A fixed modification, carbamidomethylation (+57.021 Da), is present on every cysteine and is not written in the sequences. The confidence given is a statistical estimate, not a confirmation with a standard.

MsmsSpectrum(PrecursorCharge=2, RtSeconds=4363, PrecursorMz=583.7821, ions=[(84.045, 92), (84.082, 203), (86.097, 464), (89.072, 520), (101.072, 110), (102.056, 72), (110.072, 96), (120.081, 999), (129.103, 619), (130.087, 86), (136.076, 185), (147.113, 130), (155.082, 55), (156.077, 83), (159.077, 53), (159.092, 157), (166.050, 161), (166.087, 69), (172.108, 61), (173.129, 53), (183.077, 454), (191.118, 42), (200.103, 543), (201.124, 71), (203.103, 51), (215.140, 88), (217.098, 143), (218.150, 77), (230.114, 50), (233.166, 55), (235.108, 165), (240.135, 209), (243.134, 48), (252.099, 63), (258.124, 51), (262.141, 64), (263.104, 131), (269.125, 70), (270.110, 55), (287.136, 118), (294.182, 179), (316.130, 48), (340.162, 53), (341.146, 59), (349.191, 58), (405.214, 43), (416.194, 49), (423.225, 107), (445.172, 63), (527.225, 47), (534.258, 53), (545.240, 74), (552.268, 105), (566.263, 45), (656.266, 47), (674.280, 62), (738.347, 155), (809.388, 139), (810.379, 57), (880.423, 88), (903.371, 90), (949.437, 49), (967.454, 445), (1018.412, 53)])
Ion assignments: 120.081 = immonium F, 200.103 = b2, 183.077 = b2-NH3, 967.454 = y8, 84.082 = immonium K-NH3, 294.182 = y2, 159.092 = immonium W, 738.347 = y5, 809.388 = y6, 287.136 = b3, 101.072 = immonium Q, 423.225 = y3, 552.268 = y4, 84.045 = immonium E-H2O, 880.423 = y7, 102.056 = immonium E, 269.125 = b3-H2O, 166.087 = y1, 445.172 = internal-WEE, 172.108 = a2, 341.146 = b4-NH3, 270.110 = b3-NH3, 340.162 = b4-H2O, 159.077 = internal-SA, 534.258 = y4-H2O, 258.124 = internal-AW, 230.114 = internal-SAA, 416.194 = internal-SAAW, 949.437 = y8-H2O, 316.130 = internal-WE, 405.214 = y3-H2O
Putative peptide: AQSAAWEEKF
Estimated confidence: very strong
Runners-up: none in contention
Elemental formula: C53H75N13O17 | Precursor error: +7.9 ppm | Bonds covered: 8 of 9 | Protein: Uncharacterized protein (NEMVEDRAFT_v1g233305, A7SK16) | Organism: Nematostella vectensis | Measured neutral mass: 1165.550 Da | Termini: one end was not made by the enzyme | Order not fixed by the main ion series: A1-Q2

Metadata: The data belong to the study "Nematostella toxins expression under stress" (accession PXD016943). The sample was sourced from Nematostella vectensis. Recorded for this sample: material: whole polyps (3 females pooled); strain: North Carolina population; treatment: control (20 °C, normal conditions). Proteins were proteolysed with trypsin. MS instrument: Q Exactive | fragmentation: HCD.